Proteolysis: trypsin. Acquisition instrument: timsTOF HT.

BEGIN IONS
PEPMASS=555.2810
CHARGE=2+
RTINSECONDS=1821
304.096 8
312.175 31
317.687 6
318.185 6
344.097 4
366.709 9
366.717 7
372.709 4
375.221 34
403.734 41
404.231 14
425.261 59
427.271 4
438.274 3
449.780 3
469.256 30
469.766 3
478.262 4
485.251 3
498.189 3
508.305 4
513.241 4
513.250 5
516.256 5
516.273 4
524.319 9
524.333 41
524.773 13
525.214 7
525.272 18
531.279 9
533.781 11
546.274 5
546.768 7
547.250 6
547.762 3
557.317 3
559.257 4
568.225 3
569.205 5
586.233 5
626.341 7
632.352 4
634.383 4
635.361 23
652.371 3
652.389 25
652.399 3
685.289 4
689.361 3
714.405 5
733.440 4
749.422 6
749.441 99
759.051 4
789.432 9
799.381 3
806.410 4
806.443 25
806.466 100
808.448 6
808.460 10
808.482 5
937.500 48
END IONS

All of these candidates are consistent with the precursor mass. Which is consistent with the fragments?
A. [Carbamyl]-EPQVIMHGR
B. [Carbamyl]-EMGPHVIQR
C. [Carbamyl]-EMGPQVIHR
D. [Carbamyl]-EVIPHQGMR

C; [Carbamyl]-EMGPQVIHR.

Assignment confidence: good
Explained peaks: 304.096 = b2, 312.175 = y2, 318.185 = y5-NH3^2+, 366.709 = y6-NH3^2+, 375.221 = y6^2+, 403.734 = y7^2+, 425.261 = y3, 438.274 = PQVI internal, 469.256 = y8^2+, 524.333 = y4, 546.274 = parent-H2O^2+, 546.768 = parent-NH3^2+, 568.225 = b5-H2O, 569.205 = b5-NH3, 586.233 = b5, 635.361 = y5-NH3, 652.389 = y5, 685.289 = b6, 749.441 = y6, 789.432 = y7-NH3, 806.466 = y7, 937.500 = y8